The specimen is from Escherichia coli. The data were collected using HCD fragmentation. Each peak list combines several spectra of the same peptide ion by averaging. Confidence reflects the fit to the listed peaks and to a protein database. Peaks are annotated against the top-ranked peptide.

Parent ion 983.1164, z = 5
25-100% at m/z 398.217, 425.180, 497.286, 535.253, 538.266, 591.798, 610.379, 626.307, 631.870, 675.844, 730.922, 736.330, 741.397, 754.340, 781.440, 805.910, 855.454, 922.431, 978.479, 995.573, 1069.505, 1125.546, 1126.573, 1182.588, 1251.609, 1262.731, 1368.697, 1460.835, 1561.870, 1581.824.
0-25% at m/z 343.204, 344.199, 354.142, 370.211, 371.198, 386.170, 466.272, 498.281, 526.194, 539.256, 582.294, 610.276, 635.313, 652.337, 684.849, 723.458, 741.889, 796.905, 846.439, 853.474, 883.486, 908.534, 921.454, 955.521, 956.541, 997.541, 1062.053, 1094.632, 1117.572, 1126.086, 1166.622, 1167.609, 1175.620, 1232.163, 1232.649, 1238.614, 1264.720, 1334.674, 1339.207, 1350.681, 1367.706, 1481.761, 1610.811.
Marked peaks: 398.217: y3, 497.286: y4, 610.379: y5, 723.458: y6, 908.534: y8, 995.573: y9, 498.281: y9²⁺, 1094.632: y10, 1262.731: y12, 631.870: y12²⁺, 1460.835: y14, 730.922: y14²⁺, 1561.870: y15, 781.440: y15²⁺, 883.486: y17²⁺, 997.541: y19²⁺, 1062.053: y20²⁺, 1126.086: y21²⁺, 1232.163: y23²⁺, 1339.207: y25²⁺, 354.142: b3, 425.180: b4, 538.266: b5, 754.340: b7, 922.431: b9, 1069.505: b10, 535.253: b10²⁺, 1182.588: b11, 591.798: b11²⁺, 635.313: b12²⁺, 1368.697: b13, 684.849: b13²⁺, 1481.761: b14, 741.397: b14²⁺, 1610.811: b15, 805.910: b15²⁺, 855.454: b16²⁺, 1175.620: b23²⁺, 1117.572: y21-NH3²⁺, 736.330: b7-H2O, 1251.609: b12-H2O, 626.307: b12-H2O²⁺, 1350.681: b13-H2O, 675.844: b13-H2O²⁺, 796.905: b15-H2O²⁺, 846.439: b16-H2O²⁺, 1166.622: b23-H2O²⁺, 370.211: int. LAAN, 371.198: int. GVDV, 386.170: int. NGVD, 466.272: int. PTPAV, 741.889: b14²⁺ M+1, 1126.573: y21²⁺ M+1, 1232.649: y23²⁺ M+1
Peptide: DTHALSEPAFISVLEVLAANGVDVIVQENNGFTPTPAVSNAILVHNK (confidence 99%)
Mods: none
Monoisotopic mass: 4910.5454 Da
Share of listed intensity explained: 81%
Bond coverage: 29 of 46
From protein: Phosphoglucomutase (pgm, P36938)
Order taken from the database: D1-H3, S6-E7, P8-A9, L17-V22, I25-V26, G31-F32, P34-T35, P36-A37, N40-A41, H45-K47